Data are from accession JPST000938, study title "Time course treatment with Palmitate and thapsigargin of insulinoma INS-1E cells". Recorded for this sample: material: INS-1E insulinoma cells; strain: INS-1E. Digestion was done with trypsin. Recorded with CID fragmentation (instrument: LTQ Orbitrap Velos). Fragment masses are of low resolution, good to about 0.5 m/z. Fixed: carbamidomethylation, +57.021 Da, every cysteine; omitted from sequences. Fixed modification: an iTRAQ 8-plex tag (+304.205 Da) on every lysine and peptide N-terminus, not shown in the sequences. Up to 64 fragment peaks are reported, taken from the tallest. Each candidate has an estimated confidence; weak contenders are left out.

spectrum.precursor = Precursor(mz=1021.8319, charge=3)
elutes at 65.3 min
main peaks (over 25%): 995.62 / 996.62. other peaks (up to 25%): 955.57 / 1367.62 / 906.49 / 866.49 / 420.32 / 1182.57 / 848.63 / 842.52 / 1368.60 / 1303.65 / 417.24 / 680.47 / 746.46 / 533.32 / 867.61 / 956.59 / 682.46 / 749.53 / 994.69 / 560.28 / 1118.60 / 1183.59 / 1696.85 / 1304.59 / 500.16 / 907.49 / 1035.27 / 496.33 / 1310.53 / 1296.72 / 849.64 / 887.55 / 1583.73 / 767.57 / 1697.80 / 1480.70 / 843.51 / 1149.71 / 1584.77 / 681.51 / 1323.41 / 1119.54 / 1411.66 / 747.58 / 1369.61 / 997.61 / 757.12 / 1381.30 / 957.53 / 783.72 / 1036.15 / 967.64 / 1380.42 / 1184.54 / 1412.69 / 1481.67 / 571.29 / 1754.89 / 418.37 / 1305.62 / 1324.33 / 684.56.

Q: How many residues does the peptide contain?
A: Number of residues: 24.

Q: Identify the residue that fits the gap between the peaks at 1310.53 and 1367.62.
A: The match is glycine (G): gap 57.09, residue mass 57.02.

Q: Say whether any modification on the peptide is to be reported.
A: Yes, namely oxidation on M22.

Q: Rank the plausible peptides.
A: DIFSVEPGFDTALGQYLCSVTM(+15.99)HR
Estimated probability: 99%
Lower-ranked matches: n/a

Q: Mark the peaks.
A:
- b6, 995.62
- b6+i, 996.62
- y11, 1367.62
- y7, 906.49
- b5, 866.49
- b1, 420.32
- y9, 1182.57
- y11+i, 1368.60
- b3, 680.47
- y6, 746.46
- b2, 533.32
- b5+i, 867.61
- b4-18, 749.53
- y4, 560.28
- y9+i, 1183.59
- b13, 1696.85
- y7+i, 907.49
- y18^2, 1035.27
- y10, 1310.53
- b9, 1296.72
- b12, 1583.73
- b13+i, 1697.80
- y12, 1480.70
- b8, 1149.71
- b12+i, 1584.77
- b3+i, 681.51
- b10, 1411.66
- y6+i, 747.58
- b10+i, 1412.69
- y12+i, 1481.67

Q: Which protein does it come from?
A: Nuclear pore membrane glycoprotein 210 (Nup210, P11654, Rattus norvegicus), residues 1626 to 1649.

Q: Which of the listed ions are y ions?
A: y4, y6, y7, y9, y10, y11, y12 and y18.

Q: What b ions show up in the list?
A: b1, b2, b3, b5, b6, b8, b9, b10, b12 and b13.